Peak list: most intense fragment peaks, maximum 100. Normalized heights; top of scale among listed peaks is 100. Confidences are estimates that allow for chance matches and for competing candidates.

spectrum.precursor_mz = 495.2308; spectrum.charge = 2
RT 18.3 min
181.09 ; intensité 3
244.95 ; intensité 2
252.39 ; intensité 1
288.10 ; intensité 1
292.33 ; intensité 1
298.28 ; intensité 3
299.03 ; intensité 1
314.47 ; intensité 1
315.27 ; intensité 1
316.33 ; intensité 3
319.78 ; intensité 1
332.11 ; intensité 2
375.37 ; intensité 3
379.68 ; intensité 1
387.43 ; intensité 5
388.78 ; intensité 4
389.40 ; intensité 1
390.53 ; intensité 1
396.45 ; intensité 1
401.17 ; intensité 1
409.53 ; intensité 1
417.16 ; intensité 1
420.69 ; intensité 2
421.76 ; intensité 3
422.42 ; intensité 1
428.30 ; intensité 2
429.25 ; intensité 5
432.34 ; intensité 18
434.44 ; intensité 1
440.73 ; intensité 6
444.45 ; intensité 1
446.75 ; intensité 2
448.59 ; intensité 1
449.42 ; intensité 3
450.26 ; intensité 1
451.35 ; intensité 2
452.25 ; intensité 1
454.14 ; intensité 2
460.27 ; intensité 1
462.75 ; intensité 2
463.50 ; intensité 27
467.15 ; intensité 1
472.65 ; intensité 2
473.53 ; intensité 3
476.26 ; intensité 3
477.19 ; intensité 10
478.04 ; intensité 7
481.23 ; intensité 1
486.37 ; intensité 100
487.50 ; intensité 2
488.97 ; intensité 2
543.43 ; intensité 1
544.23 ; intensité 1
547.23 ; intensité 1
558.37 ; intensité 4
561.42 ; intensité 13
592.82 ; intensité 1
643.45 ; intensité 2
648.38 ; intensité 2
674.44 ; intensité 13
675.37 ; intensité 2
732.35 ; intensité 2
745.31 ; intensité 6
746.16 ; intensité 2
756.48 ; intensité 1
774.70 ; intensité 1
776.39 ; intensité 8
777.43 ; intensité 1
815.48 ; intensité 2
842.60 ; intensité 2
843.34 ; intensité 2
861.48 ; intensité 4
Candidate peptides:
#1 M(ox)PALEPC(cam)R | 0.99
Elemental formula: C40H68N12O13S2 | Calculated monoisotopic mass: 988.4470 Da | Precursor error: +0.0 ppm | Residues the ladder does not order: M1-A3, P6-R8
Interpreted peaks: [(298.28, "b3-H2O+"), (316.33, "b3+"), (429.25, "b4+"), (432.34, "y3+"), (486.37, "prec-H2O++"), (558.37, "b5+"), (561.42, "y4+"), (674.44, "y5+"), (675.37, "y5+ iso1")]

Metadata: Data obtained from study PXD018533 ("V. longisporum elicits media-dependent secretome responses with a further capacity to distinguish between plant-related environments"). Taxonomy: Verticillium longisporum. Recorded for this sample: strain: Vl43; material: culture supernatant (exoproteome); medium: simulated xylem medium; time: 4 days in test medium after 4 days pre-culture. Peptides were generated by digestion with trypsin. The instrument in this experiment was LTQ Orbitrap Velos; ions were fragmented by CID. Low-resolution MS/MS; allow 0.5 m/z on fragment masses.